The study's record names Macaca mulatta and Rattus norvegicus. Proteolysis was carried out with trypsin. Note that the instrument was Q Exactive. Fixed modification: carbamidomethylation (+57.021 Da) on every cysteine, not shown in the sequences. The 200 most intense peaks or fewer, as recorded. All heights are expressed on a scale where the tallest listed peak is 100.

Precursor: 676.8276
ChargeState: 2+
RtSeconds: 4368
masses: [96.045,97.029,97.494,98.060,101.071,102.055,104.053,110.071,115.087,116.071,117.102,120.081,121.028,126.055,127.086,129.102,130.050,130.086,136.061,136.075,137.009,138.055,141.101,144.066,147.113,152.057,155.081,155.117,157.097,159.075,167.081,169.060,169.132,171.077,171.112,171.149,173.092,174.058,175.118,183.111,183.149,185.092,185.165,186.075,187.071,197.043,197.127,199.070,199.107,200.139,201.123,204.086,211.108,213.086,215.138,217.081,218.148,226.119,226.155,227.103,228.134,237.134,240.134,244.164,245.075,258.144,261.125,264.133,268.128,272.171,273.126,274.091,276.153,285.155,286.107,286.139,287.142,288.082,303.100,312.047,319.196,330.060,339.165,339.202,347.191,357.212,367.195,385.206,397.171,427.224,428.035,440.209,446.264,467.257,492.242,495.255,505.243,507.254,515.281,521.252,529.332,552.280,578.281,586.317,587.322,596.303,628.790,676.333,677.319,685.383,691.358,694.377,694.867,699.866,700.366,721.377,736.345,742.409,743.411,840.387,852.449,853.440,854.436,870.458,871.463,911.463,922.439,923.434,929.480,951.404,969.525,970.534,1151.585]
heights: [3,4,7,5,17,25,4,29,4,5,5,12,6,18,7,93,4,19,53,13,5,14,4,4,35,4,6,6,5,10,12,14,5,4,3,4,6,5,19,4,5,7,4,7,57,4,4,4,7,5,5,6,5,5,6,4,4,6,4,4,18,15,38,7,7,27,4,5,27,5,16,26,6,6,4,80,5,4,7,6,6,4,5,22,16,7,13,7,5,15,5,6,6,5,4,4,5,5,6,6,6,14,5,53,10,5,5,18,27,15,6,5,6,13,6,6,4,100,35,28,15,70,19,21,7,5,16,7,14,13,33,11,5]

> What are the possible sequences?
{"EGVVQGVAS(ph)VAEK": "99%"}

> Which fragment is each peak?
101.071: imm(Q), 102.055: a1, 129.102: y1-18, 130.086: y1-17, 147.113: y1, 157.097: int. GV, 159.075: a2, 169.060: b2-18, 171.112: int. VA, 187.071: b2, 200.139: int. VQ-28, 228.134: int. VQ, 258.144: a3, 268.128: b3-18, 276.153: y2, 285.155: int. VQG, 286.139: b3, 287.142: b3 isotope, 347.191: y3, 357.212: a4, 367.195: b4-18, 385.206: b4, 446.264: y4, 495.255: b5-18, 515.281: y5-98, 552.280: b6-18, 586.317: y6-98, 587.322: y6-98 isotope, 685.383: y7-98, 742.409: y8-98, 743.411: y8-98 isotope, 840.387: y8, 870.458: y9-98, 871.463: y9-98 isotope, 951.404: y9-17, 969.525: y10-98, 970.534: y10-98 isotope

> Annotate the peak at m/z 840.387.
That's y8 at m/z 840.387, in other words the last 8 residues (GVASVAEK), charge 1+.

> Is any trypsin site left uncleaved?
None.

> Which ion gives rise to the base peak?
The annotation at m/z 742.409 is y8-98, which stands for the last 8 residues (GVASVAEK), charge 1+ after loss of phosphoric acid.

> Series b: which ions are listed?
b2, b3 and b4.